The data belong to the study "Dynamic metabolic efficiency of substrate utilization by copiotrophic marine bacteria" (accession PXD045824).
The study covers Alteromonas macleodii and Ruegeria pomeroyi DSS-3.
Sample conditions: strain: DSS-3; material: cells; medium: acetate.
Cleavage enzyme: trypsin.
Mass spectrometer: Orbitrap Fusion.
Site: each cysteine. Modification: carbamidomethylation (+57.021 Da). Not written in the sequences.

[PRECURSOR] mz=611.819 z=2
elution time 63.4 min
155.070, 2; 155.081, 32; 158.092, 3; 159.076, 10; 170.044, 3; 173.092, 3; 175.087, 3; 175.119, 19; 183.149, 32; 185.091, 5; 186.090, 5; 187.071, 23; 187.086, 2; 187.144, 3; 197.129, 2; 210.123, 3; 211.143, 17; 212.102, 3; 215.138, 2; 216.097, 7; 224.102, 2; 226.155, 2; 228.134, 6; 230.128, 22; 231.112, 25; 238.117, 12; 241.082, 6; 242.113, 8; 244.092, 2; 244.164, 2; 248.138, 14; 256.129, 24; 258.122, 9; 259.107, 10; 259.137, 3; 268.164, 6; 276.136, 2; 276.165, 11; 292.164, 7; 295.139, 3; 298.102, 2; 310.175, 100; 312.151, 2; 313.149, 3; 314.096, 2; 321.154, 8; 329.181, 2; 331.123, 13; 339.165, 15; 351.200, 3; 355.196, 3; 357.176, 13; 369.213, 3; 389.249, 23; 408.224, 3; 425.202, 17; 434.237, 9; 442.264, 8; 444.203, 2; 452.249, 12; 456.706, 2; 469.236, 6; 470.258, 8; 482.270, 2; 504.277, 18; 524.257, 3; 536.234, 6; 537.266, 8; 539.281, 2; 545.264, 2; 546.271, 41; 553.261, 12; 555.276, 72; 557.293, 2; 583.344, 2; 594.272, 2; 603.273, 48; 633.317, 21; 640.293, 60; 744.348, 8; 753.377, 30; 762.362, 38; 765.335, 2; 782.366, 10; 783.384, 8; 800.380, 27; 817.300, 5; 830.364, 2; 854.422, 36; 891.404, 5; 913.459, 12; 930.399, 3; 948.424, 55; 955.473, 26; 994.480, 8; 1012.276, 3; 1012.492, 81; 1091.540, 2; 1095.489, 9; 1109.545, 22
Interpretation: LPGTTISQDYK
Probability: 99%
Alternative assignments: none found
Calculated mass: 1221.6241 Da
Matched intensity: 58%
Protein: Adenine phosphoribosyltransferase (apt, Q5LNY7)
Residues: 87-97
Stretches of unproven order: Y10-K11
Identified fragments: 310.18 is y2+; 425.20 is y3+; 553.26 is y4+; 640.29 is y5+; 753.38 is y6+; 854.42 is y7+; 955.47 is y8+; 1012.49 is y9+; 1109.55 is y10+; 555.28 is y10++; 211.14 is b2+; 268.16 is b3+; 369.21 is b4+; 470.26 is b5+; 583.34 is b6+; 913.46 is b9+; 292.16 is y2-H2O+; 536.23 is y4-NH3+; 469.24 is y8-H2O++; 994.48 is y9-H2O+; 1091.54 is y10-H2O+; 546.27 is y10-H2O++; 351.20 is b4-H2O+; 452.25 is b5-H2O+; 183.15 is a2+; 442.26 is a5+; 155.08 is internal PG; 159.08 is internal GT; 187.14 is internal TI-CO; 197.13 is internal TI-H2O; 215.14 is internal TI; 216.10 is internal SQ; 238.12 is internal PGT-H2O; 244.09 is internal QD; 256.13 is internal PGT; 329.18 is internal ISQ; 331.12 is internal SQD; 357.18 is internal PGTT; 557.29 is internal PGTTIS